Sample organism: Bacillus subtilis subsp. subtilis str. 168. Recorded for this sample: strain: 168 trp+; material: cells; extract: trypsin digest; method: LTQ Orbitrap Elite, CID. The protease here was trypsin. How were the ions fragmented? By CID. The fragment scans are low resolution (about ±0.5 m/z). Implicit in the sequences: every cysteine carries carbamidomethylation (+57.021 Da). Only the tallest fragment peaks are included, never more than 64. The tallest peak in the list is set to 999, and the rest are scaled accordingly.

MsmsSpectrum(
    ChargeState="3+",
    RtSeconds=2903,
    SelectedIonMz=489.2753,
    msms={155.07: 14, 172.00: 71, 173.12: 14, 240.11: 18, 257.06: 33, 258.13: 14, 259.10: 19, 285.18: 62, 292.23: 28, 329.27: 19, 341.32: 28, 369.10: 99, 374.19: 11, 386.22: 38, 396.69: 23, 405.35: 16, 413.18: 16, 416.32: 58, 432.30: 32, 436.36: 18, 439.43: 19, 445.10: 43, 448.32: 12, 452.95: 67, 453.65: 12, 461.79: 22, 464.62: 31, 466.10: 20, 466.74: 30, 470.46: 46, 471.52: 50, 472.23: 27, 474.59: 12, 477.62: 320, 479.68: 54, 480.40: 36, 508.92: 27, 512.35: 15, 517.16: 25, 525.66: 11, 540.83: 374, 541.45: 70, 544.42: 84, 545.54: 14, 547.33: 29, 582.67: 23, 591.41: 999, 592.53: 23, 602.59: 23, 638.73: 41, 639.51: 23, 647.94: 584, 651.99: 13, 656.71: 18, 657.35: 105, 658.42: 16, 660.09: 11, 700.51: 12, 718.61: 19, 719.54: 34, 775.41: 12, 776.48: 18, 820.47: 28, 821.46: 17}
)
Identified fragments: 591.41 y11^2; 647.94 y12^2; 540.83 y10^2; 657.35 y6; 369.10 b4-NH3; 544.42 y5; 172.00 b2; 285.18 b3; 416.32 y4; 341.32 y3-H2O; 461.79 b9^2; 658.42 y6 M+1; 545.54 y5 M+1
Possible identities:
#1 GNITTHANIQGLVK - 99%
Precursor mass error: -0.5 ppm
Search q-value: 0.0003
Protein: Surfactin synthase subunit 3 (srfAC, Q08787)
Protein positions: 624-637